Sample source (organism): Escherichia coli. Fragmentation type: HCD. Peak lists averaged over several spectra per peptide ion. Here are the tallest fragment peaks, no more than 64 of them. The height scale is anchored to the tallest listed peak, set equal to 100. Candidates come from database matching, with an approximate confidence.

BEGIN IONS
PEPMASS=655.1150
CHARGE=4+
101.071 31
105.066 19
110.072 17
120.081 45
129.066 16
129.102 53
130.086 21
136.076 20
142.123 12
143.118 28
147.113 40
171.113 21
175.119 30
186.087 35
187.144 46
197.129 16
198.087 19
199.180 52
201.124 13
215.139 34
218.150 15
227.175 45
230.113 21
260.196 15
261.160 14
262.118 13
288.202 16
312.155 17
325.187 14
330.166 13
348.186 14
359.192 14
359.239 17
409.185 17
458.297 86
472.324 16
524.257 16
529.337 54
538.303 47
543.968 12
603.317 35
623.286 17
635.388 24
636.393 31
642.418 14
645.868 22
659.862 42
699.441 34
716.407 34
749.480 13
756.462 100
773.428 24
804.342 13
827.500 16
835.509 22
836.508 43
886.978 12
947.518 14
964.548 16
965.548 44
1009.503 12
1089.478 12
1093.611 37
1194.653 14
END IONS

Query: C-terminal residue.
Lysine (K)

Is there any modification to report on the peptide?
Reportable modification: yes; carbamidomethylation on C6.

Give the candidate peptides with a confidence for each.
1. LLLEHC(cam)KPDVIINTGSAGGLAPTLK (confidence 0.99)

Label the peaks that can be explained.
110.072 -> imm. H | 129.102 -> y1-H2O | 130.086 -> y1-NH3 | 147.113 -> y1 | 186.087 -> int(AGG) | 199.180 -> a2 | 227.175 -> b2 | 260.196 -> y2 | 312.155 -> int(PDV) | 458.297 -> y4 | 529.337 -> y5 | 603.317 -> b10²⁺ | 642.418 -> y6 | 659.862 -> b11²⁺ | 699.441 -> y7 | 716.407 -> b12²⁺ | 756.462 -> y8 | 773.428 -> b13²⁺ | 827.500 -> y9 | 886.978 -> b16-H2O²⁺

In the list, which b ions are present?
b2, b10, b11, b12 and b13.

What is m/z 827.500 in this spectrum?
m/z 827.500 is identified as y9, representing the last 9 residues (AGGLAPTLK), charge 1+.

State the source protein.
5'-methylthioadenosine/S-adenosylhomocysteine nucleosidase (mtnN, P0AF12), residues 61 to 85.

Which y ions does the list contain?
y1, y2, y4, y5, y6, y7, y8 and y9.